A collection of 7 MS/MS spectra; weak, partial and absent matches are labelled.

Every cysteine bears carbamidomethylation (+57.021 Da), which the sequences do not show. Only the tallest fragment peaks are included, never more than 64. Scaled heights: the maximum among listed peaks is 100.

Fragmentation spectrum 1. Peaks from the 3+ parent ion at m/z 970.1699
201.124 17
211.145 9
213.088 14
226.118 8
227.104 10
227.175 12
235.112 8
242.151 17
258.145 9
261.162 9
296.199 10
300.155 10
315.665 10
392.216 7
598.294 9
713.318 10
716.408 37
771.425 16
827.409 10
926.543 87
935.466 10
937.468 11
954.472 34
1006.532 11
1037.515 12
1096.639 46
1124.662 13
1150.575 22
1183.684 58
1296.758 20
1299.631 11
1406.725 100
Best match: LLSVLDAIDFSQEAPELLQLDFFER
P(correct): 90%
PTMs: none
Calculated monoisotopic mass: 2907.4906 Da
Error: -0.9 ppm
Fragment matches: 226.118 [y(3)++], 227.175 [b(2)], 296.199 [b(3)-H2O], 300.155 [internal-LDA], 598.294 [y(4)], 713.318 [y(5)], 954.472 [y(7)], 1406.725 [y(11)]

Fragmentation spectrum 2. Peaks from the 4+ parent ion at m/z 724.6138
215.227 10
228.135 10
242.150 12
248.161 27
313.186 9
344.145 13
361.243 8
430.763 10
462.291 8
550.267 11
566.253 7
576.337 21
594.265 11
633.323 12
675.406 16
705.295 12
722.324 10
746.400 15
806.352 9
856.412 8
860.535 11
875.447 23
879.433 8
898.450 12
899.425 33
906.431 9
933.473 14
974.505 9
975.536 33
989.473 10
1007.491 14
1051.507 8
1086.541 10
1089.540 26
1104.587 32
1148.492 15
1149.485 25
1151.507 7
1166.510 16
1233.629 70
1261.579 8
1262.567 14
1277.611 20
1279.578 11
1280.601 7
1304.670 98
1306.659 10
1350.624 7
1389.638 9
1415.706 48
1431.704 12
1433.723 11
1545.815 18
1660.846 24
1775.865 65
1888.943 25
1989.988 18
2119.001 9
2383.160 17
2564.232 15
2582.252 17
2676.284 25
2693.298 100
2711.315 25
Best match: no confident match

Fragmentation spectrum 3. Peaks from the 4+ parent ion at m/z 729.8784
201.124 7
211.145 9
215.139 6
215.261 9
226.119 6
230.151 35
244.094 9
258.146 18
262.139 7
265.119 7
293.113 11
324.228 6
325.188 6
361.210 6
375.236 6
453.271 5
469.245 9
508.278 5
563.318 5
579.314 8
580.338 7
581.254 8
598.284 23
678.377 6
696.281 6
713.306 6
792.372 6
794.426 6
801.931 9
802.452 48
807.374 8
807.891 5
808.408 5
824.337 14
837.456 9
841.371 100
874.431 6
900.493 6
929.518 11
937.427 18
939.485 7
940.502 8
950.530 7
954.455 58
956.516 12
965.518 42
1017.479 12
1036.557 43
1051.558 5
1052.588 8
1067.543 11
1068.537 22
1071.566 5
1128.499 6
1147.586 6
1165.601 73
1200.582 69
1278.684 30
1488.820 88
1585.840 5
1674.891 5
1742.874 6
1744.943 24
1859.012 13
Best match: unassigned

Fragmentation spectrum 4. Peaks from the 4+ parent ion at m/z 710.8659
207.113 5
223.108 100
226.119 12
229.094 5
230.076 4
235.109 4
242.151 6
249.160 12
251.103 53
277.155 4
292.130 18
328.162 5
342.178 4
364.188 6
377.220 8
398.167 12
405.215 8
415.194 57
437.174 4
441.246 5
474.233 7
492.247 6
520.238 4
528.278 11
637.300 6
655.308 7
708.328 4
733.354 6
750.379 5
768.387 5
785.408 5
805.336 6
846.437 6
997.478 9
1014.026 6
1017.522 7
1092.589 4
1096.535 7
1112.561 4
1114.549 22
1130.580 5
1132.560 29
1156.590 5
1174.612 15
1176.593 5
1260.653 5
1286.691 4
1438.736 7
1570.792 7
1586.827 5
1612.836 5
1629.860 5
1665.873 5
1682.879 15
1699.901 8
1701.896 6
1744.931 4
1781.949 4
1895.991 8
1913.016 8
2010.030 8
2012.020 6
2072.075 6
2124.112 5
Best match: SLSLTSQEANEIIGLWQSLHDQDKK
P(correct): 25%
Next best: LLQNGVSTSSRFSFRMFIFTANSTK as its M+1 isotope (confidence 10%)
Fragment matches under the best match: 846.437 [b(8)], 2124.112 [y(18)]

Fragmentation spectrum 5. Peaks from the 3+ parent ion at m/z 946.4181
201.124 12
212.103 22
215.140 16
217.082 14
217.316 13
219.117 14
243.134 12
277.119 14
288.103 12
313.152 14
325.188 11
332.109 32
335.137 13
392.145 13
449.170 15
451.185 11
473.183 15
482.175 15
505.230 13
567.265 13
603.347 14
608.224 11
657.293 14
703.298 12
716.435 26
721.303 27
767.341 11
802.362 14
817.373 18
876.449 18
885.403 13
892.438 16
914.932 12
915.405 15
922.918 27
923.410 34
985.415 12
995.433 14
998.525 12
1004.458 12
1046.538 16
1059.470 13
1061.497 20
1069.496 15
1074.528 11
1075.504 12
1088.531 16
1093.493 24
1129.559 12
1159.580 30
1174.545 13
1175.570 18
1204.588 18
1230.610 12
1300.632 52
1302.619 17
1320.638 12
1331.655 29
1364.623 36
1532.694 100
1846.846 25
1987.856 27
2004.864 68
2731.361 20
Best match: unidentified

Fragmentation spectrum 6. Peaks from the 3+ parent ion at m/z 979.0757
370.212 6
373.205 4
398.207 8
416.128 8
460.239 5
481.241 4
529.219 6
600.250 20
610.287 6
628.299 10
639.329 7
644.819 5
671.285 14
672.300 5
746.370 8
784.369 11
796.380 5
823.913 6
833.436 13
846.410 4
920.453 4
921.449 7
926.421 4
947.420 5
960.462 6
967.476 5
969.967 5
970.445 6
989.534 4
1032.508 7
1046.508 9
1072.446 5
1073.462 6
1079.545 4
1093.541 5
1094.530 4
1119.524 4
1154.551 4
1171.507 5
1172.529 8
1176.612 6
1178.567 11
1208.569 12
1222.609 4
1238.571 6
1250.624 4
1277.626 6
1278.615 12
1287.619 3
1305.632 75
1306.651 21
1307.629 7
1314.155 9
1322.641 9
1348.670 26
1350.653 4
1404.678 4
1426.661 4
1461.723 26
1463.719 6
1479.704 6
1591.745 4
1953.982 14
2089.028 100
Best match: not identified

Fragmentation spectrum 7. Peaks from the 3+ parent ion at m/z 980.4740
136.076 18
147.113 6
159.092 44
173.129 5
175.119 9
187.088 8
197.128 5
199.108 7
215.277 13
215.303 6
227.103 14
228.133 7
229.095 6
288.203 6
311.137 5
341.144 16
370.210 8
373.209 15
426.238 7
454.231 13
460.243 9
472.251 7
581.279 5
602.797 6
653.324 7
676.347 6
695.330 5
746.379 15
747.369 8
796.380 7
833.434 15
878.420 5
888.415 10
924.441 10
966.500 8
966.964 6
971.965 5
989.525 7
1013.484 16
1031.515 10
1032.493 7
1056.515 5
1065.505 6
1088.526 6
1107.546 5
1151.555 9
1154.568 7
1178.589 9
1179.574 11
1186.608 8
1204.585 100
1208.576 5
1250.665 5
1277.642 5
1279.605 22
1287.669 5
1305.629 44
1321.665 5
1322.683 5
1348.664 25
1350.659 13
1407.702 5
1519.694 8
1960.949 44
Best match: QPLPASMPGTLPDPTMQGSSAVLMPMER
P(correct): 25%
Fragment matches: 175.119 [y(1)], 653.324 [y(12)++], 971.965 [y(18)-NH3++], 1208.576 [y(23)-NH3++], 1305.629 [b(13)], 1348.664 [y(26)-H2O++], 1519.694 [y(14)-H2O]

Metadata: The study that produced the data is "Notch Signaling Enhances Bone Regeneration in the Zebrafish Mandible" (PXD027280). Organism: Danio rerio. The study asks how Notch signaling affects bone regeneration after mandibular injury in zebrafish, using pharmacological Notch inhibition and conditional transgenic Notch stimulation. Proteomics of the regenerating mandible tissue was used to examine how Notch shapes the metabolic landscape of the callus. Enzymatic digestion was performed using trypsin. For these measurements the instrument was Q Exactive HF. Multiply charged fragments may be listed at their singly charged m/z, since the data were charge-deconvoluted.